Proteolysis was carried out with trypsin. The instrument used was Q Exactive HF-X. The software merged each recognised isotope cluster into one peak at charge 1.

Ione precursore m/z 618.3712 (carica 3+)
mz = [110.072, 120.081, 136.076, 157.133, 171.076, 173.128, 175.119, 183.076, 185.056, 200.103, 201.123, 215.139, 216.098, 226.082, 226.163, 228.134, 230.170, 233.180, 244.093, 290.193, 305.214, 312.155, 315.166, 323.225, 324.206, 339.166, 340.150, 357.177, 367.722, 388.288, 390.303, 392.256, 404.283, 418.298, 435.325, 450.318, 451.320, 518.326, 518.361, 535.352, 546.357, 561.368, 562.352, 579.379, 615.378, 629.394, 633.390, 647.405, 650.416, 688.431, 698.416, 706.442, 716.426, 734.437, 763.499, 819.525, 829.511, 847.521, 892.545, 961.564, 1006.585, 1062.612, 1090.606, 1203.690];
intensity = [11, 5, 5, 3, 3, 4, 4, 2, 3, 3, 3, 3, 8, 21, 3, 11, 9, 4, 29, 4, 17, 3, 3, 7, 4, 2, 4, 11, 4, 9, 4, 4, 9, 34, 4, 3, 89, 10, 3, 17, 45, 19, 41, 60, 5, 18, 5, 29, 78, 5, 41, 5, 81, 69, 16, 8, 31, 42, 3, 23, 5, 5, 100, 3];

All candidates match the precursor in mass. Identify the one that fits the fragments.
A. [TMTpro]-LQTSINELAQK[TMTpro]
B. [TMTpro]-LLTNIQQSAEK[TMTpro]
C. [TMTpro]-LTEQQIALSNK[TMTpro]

[TMTpro]-LQTSINELAQK[TMTpro], labeled A.

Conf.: 99%
Assigned peaks:
mz,ion
1090.606,b7
451.320,y1
716.426,b4-H2O
650.416,y3
734.437,b4
579.379,y2
546.357,b2
847.521,b5
562.352,y2-NH3
418.298,b1
829.511,b5-H2O
244.093,internal NE
647.405,b3
961.564,b6
226.082,internal NE-H2O
561.368,y2-H2O
629.394,b3-H2O
305.214,tag ion
763.499,y4
228.134,internal IN
357.177,internal INE
819.525,a5
216.098,internal NE-CO
706.442,a4
1062.612,a7
1006.585,y6
633.390,y3-NH3
390.303,a1
290.193,y2++
173.128,internal SI-CO
892.545,y5
226.163,y1++
200.103,internal AQ
518.361,a2
1203.690,b8
201.123,internal SI
315.166,internal SIN
339.166,internal INE-H2O